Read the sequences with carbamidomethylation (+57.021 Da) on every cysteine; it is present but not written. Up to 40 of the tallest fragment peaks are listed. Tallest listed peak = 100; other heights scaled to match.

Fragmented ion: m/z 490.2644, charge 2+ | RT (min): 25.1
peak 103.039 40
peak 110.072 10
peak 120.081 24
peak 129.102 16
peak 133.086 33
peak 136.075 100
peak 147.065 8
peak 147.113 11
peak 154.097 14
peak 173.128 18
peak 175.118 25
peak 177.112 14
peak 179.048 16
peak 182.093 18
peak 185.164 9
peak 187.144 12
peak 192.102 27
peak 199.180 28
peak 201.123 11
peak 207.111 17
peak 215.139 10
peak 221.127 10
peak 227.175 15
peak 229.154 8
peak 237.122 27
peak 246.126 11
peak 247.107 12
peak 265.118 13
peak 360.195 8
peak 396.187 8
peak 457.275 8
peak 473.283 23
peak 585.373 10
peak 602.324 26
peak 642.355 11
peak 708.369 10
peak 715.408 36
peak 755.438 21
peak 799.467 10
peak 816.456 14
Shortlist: {"YTLEINAR": 0.99}
Mods: none
Elemental formula: C43H70N12O14
Matched intensity: 38%
Neutral mass: 978.514 Da
Residues the ladder does not order: N6-A7
Assigned peaks: [(136.075, "imm. Y"), (715.408, "y6"), (237.122, "a2"), (602.324, "y5"), (175.118, "y1"), (473.283, "y4"), (816.456, "y7"), (265.118, "b2"), (247.107, "b2-H2O"), (360.195, "y3")]

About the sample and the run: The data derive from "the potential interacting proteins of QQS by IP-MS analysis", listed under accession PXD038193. Sample organism: Arabidopsis thaliana. The study looks for proteins that interact with QQS in Arabidopsis anthers at flower stages 12-15. Anthers from plants overexpressing tagged QQS (35S:QQS-Flag or 35S:QQS-GFP) and from wild type were immunoprecipitated with anti-FLAG or anti-GFP and analysed by MS. Wild type serves as the background control for each tag. Sample details: material: anthers; time: flower stage 12-15; genotype: QQS overexpression (35S:QQS-GFP); extract: anti-GFP immunoprecipitation. Proteolysis was carried out with trypsin. Mass spectrometer: LTQ. Fragmentation method: HCD.